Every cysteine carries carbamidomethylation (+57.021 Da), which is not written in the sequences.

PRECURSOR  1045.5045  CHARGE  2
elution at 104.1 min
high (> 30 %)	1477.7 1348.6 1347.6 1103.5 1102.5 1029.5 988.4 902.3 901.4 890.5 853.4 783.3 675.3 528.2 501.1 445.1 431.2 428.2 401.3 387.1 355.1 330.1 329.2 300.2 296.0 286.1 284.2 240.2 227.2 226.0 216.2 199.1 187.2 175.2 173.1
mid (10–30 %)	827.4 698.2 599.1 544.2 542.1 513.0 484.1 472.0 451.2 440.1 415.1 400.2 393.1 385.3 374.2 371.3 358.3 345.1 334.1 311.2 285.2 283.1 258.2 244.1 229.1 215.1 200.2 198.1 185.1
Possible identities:
- [+43.0058]-ATIDGLENMNSPEMVAAKR (75%)
Neutral mass: 2088.994 Da
Explained peaks: y1 (175.2) | b2 (216.2) | y4 (445.1) | b5 (501.1) | y6 (675.3) | y8 (901.4) | y9 (988.4) | y12 (1347.6) | y12 iso1 (1348.6) | y10 (1102.5) | b3 (329.2) | y3 (374.2) | b2-H2O (198.1) | y5 (544.2) | b3-H2O (311.2)

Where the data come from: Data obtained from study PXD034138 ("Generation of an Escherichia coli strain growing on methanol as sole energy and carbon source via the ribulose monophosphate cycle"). Sampled organism(s): Escherichia coli. Peptides were produced with trypsin as the protease. The peptides were measured on Orbitrap Fusion Lumos. The fragment scans are low resolution (about ±0.5 m/z).